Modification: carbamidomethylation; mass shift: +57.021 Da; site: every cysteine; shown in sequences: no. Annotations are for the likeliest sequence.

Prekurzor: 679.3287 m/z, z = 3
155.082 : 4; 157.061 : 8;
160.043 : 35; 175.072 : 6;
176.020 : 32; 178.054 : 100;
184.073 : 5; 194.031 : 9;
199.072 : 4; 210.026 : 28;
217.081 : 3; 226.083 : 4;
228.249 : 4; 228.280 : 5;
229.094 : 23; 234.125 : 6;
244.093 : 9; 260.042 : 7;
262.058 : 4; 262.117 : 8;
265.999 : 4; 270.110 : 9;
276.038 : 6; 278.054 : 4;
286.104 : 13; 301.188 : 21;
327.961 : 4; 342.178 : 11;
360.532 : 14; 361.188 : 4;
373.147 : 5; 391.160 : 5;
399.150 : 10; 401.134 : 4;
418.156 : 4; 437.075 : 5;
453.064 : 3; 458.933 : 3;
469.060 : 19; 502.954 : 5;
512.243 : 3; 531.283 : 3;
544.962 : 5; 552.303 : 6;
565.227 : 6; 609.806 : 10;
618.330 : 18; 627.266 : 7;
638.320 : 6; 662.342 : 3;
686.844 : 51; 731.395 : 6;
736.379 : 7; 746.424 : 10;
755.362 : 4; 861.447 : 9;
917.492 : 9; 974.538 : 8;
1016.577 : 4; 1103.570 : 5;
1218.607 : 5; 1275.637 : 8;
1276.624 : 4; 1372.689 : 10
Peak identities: 618.330 = y(5), 746.424 = y(6) +K, 861.447 = y(7) +D, 974.538 = y(8) +I, 1103.570 = y(9) +E, 552.303 = y(9)^2, 1218.607 = y(10) +N(+0.98), 609.806 = y(10)^2, 1275.637 = y(11) +G, 638.320 = y(11)^2, 1372.689 = y(12) +P, 686.844 = y(12)^2, 736.379 = y(13)^2 +V, 175.072 = b(2) +SS, 418.156 = b(4) +EN, 565.227 = b(5) +F, 157.061 = b(2)-H2O, 286.104 = b(3)-H2O, 401.134 = b(4)-NH3, 270.110 = int(PGN(+0.98)), 361.188 = int(NFV), 391.160 = int(ENF), 399.150 = int(PGN(+0.98)E), 627.266 = int(PGN(+0.98)EID)
Best match: SSENFVPGN(+0.98)EIDKPCTIK (almost certain)
Mods: deamidation on N9; Molecular formula: C87H138N22O32S; Matched intensity: 34%; Bond coverage: 11 of 17; Measured neutral mass: 2034.964 Da; Order not shown by the fragments: E3-N4, P14-K18

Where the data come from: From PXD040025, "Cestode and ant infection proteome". Material from Temnothorax nylanderi was analysed. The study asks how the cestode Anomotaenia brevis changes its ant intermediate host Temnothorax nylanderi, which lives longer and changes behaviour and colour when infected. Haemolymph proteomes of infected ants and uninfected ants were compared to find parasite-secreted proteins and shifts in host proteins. Haemolymph in ammonium bicarbonate, reduced (DTT), alkylated (iodoacetamide), LysC/trypsin digested, C18 StageTip; nanoLC 50 cm C18, 90 min gradient, Orbitrap Exploris 480 Top20 DDA with HCD. The protease here was trypsin. Fragmentation method: HCD.